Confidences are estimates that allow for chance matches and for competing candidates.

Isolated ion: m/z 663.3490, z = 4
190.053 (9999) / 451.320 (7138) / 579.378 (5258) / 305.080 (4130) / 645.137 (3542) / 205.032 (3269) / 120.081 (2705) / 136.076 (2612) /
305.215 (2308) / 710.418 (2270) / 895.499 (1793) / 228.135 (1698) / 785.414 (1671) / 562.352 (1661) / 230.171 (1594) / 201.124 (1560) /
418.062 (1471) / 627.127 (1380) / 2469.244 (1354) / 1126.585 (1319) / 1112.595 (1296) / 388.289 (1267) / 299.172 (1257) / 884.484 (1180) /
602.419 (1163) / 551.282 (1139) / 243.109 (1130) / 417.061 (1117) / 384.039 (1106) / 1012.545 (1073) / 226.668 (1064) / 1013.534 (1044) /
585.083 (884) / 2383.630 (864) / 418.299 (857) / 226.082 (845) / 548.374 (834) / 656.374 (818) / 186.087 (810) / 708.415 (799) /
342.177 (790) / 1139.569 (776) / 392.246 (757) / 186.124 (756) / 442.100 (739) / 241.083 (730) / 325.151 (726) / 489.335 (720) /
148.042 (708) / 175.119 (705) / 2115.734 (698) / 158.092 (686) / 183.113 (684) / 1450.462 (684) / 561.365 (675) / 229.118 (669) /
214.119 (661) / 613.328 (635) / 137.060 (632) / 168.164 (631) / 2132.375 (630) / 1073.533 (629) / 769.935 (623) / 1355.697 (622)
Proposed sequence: [+42.0106]-M[+15.9949]DLSALRVEEVQNVINAMQK[+304.2071]
How sure: good, 90%
Other contenders: none
Monoisotopic mass: 2649.3791 Da
Precursor mass error: -4.6 ppm
Explained intensity: 40%
Cleavages seen: 7 of 19
Protein match: Breast cancer type 1 susceptibility protein (BRCA1, P38398)
Labelled peaks: 190.053 (b1), 241.083 (b2-CH4SO), 299.172 (int. INA), 305.080 (b2), 305.215 (whole tag), 342.177 (int. VQN), 451.320 (y1), 561.365 (y2-H2O), 562.352 (y2-NH3), 579.378 (y2), 710.418 (y3), 895.499 (y5), 1073.533 (b9)

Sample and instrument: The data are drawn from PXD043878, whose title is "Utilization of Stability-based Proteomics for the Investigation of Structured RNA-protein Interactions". The sample comes from Homo sapiens. Sample details: strain: LNCaP; material: nuclear lysate. Protein digestion was performed with trypsin. Which instrument and fragmentation? Orbitrap Exploris 480 and HCD.